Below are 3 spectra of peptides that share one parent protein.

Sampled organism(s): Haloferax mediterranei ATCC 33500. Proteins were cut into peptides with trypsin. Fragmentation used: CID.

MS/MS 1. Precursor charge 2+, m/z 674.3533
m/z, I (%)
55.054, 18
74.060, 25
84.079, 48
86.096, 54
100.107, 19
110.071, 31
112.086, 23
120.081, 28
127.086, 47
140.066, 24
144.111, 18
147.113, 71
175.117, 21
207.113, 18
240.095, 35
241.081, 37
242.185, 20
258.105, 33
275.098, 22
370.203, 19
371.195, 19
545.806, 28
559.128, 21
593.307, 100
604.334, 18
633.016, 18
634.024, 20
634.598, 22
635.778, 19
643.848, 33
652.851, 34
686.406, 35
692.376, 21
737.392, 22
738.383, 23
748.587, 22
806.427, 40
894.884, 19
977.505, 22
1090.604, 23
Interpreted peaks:
* 147.113 = y1+
* 593.307 = y4+
* 692.376 = y5+
* 806.427 = y6+
* 977.505 = y7+
* 1090.604 = y8+
* 545.806 = y8++
* 258.105 = b2+
* 371.195 = b3+
* 240.095 = b2-H2O+
* 241.081 = b2-NH3+
* 737.392 = b6-H2O+
* 738.383 = b6-NH3+
* 84.079 = immonium K-NH3
* 86.096 = immonium L/I
First choice: EQLK[+43.0058]NVPWYK, high

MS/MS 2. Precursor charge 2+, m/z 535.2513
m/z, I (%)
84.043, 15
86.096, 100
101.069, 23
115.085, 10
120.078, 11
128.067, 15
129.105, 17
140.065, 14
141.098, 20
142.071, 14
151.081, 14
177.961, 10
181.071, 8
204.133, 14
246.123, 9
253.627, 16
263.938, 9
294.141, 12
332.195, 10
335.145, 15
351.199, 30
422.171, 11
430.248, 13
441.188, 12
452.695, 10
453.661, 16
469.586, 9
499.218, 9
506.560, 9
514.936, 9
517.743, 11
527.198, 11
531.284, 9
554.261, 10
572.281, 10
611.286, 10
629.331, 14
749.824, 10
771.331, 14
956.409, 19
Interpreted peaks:
* 335.145 = y2+
* 611.286 = y4+
* 771.331 = y5+
* 956.409 = y7+
* 572.281 = b5+
* 441.188 = b4-H2O+
* 554.261 = b5-H2O+
* 84.043 = immonium Q-NH3
* 86.096 = immonium L/I
* 101.069 = immonium Q
First choice: IGQC[+57.0215]IYC[+57.0215]R, very high

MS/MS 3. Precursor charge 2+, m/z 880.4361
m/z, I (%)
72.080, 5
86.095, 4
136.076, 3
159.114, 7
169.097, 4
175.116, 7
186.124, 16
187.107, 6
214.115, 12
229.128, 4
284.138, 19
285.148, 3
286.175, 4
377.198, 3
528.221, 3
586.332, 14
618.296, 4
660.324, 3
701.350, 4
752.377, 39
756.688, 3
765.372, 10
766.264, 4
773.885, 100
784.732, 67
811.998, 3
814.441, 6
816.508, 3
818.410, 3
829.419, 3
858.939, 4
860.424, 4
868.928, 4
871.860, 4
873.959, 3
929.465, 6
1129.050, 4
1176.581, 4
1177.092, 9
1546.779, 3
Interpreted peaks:
* 175.116 = y1+
* 586.332 = y5+
* 701.350 = y6+
* 814.441 = y7+
* 929.465 = y8+
* 1546.779 = y12+
* 773.885 = y12++
* 214.115 = b2+
* 660.324 = b5+
* 765.372 = y12-NH3++
* 186.124 = a2+
* 284.138 = internal PW
* 72.080 = immonium V
* 86.095 = immonium L/I
* 136.076 = immonium Y
First choice: NVPWYK[+43.0058]DIDPLNSR, high

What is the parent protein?
(4Fe-4S)-binding protein (nuoI, I3R388).

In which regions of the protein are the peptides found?
IGQCIYCR (79-86), EQLKNVPWYK (118-127), NVPWYKDIDPLNSR (122-135).

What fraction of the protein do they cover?
Coverage 17% (26/153 residues).